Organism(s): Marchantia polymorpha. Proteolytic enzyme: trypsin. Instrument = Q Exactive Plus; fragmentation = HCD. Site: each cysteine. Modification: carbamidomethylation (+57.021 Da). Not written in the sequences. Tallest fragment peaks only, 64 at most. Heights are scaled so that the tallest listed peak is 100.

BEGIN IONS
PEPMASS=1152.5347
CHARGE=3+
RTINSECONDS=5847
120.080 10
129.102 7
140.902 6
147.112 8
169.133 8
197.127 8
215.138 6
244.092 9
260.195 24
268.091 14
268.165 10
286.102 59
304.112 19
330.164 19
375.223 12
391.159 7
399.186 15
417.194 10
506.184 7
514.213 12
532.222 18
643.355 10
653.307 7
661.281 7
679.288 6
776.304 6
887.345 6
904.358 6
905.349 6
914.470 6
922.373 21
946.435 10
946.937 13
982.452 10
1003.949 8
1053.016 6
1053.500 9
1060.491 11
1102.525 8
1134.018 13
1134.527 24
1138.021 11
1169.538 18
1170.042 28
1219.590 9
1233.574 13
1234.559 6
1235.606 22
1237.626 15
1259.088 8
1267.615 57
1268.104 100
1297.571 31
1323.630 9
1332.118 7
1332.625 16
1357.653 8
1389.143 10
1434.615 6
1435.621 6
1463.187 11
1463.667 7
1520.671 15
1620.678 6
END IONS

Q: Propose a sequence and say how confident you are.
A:
1. DSTLDFNEPVAFLDTGIWHPM[+15.9949]APTMYDDIK [high, 98%]

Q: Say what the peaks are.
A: {"120.080": "Imm-F", "129.102": "y1-H2O", "147.112": "y1", "169.133": "PV-CO internal", "197.127": "PV internal", "215.138": "TL internal", "244.092": "NE internal", "260.195": "y2", "268.165": "PVA internal", "286.102": "b3-H2O", "304.112": "b3", "330.164": "TLD internal", "375.223": "y3", "391.159": "FNE internal", "399.186": "b4-H2O", "417.194": "b4", "506.184": "DFNE internal", "514.213": "b5-H2O", "532.222": "b5", "653.307": "y5", "661.281": "b6-H2O", "679.288": "b6", "776.304": "b7-NH3", "904.358": "b8-H2O", "905.349": "b8-NH3", "922.373": "b8", "946.435": "y16^2", "946.937": "y16^2+i", "982.452": "y8", "1003.949": "y17^2", "1053.500": "y9", "1060.491": "y18^2", "1134.018": "y19^2", "1134.527": "y19^2+i", "1169.538": "y20^2", "1170.042": "y20^2+i", "1233.574": "y11-CH4SO", "1235.606": "y22-CH4SO^2", "1259.088": "y22-NH3^2", "1267.615": "y22^2", "1297.571": "y11", "1332.118": "y23^2", "1332.625": "y23^2+i", "1389.143": "y24^2", "1434.615": "y12", "1435.621": "y12+i"}

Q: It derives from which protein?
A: magnesium chelatase (AXG93_2210s1010, A0A176VWT1), residues 469 to 498.

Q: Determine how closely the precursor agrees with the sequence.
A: Computed m/z 1152.5319, giving +2.5 ppm error.

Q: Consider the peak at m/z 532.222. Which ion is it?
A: The peak at m/z 532.222 comes from b5, that is, the first 5 residues (DSTLD), charge 1+.